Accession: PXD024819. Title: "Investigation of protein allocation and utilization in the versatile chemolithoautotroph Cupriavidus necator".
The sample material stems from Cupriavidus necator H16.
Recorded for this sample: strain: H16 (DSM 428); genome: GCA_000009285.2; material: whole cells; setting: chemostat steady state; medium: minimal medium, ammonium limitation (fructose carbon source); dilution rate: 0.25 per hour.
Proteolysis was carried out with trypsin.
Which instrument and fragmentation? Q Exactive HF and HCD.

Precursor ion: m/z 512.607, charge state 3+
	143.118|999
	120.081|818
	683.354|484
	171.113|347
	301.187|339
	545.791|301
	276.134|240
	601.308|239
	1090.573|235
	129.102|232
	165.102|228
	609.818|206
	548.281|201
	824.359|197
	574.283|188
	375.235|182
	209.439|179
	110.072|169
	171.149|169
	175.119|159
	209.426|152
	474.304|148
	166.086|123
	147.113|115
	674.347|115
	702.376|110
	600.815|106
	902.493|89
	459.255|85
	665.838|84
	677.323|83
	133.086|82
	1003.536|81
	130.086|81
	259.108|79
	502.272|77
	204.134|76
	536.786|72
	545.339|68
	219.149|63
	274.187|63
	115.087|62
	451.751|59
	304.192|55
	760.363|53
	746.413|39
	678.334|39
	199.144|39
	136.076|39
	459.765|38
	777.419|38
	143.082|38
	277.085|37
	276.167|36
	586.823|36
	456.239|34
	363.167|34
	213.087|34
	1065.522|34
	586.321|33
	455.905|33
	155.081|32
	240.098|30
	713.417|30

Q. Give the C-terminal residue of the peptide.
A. K, lysine.

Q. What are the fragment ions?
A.
147.113: y1 +K
204.134: y2 +G
301.187: y3 +P
459.255: y5 +GT
574.283: y6 +N[Deamidated]
702.376: y7 +K
902.493: y9 +SI
451.751: y9++
1003.536: y10 +T
502.272: y10++
1090.573: y11 +S
545.791: y11++
609.818: y12++ +Q
683.354: y13++ +F
455.905: y13+++
171.113: b2 +AV
129.102: y1-H2O
130.086: y1-NH3
536.786: y11-H2O++
600.815: y12-H2O++
601.308: y12-NH3++
674.347: y13-H2O++
143.118: a2
155.081: internal PG
276.134: internal FQ
363.167: internal FQS
120.081: immonium F
456.239: y13+++ isotope

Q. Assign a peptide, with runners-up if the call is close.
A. AVFQSTSIKN[Deamidated]GTPGK
Est. probability: 99%